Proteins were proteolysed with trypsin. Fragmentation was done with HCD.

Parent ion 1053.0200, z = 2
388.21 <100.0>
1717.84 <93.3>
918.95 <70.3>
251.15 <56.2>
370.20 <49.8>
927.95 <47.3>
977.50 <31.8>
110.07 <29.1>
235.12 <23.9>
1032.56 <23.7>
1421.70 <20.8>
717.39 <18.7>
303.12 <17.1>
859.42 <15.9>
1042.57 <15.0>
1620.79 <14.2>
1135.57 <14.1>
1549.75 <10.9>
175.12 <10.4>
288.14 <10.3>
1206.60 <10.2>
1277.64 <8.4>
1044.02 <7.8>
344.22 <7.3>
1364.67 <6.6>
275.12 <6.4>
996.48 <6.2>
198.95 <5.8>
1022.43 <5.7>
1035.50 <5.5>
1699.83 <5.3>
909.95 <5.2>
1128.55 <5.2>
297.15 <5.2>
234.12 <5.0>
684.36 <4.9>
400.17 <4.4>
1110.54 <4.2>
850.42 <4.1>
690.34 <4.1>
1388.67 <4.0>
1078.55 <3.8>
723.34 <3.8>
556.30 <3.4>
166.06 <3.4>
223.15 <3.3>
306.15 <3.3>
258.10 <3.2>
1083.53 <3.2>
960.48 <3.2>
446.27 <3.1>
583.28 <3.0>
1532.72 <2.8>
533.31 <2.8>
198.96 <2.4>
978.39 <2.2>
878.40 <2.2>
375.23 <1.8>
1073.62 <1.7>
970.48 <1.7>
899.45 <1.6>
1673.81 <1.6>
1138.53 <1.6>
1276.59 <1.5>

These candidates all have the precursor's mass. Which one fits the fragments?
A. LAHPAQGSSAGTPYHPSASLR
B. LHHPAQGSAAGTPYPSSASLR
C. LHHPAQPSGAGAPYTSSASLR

B
How many b and y ions match? 6 for A, 26 for B and 15 for C.

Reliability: 0.90
Peak annotations:
388.21  b3
1717.84  y18
918.95  y19-H2O^2
251.15  b2
370.20  b3-H2O
927.95  y19^2
977.50  y9
110.07  imm(H)
235.12  int(HP)
1421.70  y15
717.39  y7
859.42  y18^2
1620.79  y17
1135.57  y11
1549.75  y16
175.12  y1
1206.60  y12
1277.64  y13
1044.02  prec-H2O^2
1364.67  y14
275.12  int(HH)
996.48  y20^2
1699.83  y18-H2O
1128.55  b12
297.15  int(PAQ)
684.36  b6
1110.54  b12-H2O
850.42  y18-H2O^2
1388.67  b14
1078.55  y10
556.30  b5
223.15  a2
306.15  int(HPA)
960.48  y9-NH3
446.27  y4
1532.72  y16-NH3
533.31  y5
375.23  y3
970.48  b10
899.45  b9